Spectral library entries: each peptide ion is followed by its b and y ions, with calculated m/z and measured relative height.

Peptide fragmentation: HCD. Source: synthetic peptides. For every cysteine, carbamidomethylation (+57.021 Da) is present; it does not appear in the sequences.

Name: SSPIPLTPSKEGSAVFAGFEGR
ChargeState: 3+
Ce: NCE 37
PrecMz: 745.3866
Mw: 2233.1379
mz: [175.071,175.119,181.095,232.140,272.124,283.140,361.183,385.208,508.251,565.273,636.310,677.841,721.357,769.884,783.378,820.407,882.447,925.476,953.484,1040.516,1097.537,1226.580,1354.675,1441.707,1538.760]
intensity: [0.119,0.333,0.124,0.484,0.385,0.092,0.139,0.188,0.121,0.797,0.863,0.268,0.170,0.592,1.000,0.287,0.353,0.320,0.249,0.198,0.650,0.596,0.133,0.123,0.588]
annotation: ["b2","y1","y3(2+)","y2","b3","y5(2+)","y3","b4","y4","y5","y6","y13(2+)","y14(2+)","y15(2+)","y7","y16(2+)","y8","y18(2+)","y9","y10","y11","y12","y13","y14","y15"]

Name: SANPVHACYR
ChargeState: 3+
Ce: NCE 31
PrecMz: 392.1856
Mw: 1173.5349
mz: [159.076,175.119,273.119,285.129,338.182,353.658,403.192,451.719,498.213,508.740,544.259,569.250,706.309,805.377,902.430]
intensity: [0.276,0.155,0.014,0.005,0.048,0.940,0.128,0.406,0.194,0.114,0.019,0.622,1.000,0.181,0.059]
annotation: ["b2","y1","b3","y4(2+)","y2","y5(2+)","y6(2+)","y7(2+)","y3","y8(2+)","y9(2+)","y4","y5","y6","y7"]

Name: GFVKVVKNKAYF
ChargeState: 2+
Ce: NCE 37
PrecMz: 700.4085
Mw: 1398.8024
mz: [166.086,205.097,304.166,329.150,432.261,500.819,528.282,531.329,536.337,548.829,617.869,630.397,642.325,758.492,770.420,869.488,968.556,1071.667,1096.651]
intensity: [0.153,1.000,0.352,0.379,0.097,0.079,0.159,0.505,0.153,0.084,0.038,0.193,0.099,0.030,0.151,0.182,0.130,0.052,0.108]
annotation: ["y1","b2","b3","y2","b4","b9(2+)","y4","b5","b10(2+)","y9(2+)","b11(2+)","b6","y5","b7","y6","y7","y8","b10","y9"]

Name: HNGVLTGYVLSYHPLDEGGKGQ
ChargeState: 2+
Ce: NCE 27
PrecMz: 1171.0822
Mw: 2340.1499
mz: [252.109,309.131,332.193,389.214,408.199,446.236,521.283,575.278,622.331,679.352,690.305,842.416,900.442,941.484,1037.501,1045.531,1054.568,1069.537,1098.048,1102.553,1141.600,1200.564,1287.596,1304.663,1400.680,1441.722,1499.749,1651.859,1662.812,1719.834,1766.886,1820.881,1933.965]
intensity: [0.447,0.080,0.061,0.070,0.323,0.175,0.321,0.320,0.116,0.114,0.128,0.163,1.000,0.351,0.398,0.128,0.269,0.693,0.199,0.413,0.095,0.145,0.327,0.247,0.281,0.719,0.216,0.088,0.112,0.223,0.182,0.231,0.234]
annotation: ["b2","b3","y3","y4","b4","y5","b5","y6","b6","b7","y7","b8","y9","b9","y10","y20(2+)","b10","b20(2+)","b21(2+)","y21(2+)","b11","y11","y12","b12","y13","b13","y14","b15","y15","y16","b16","y17","y18"]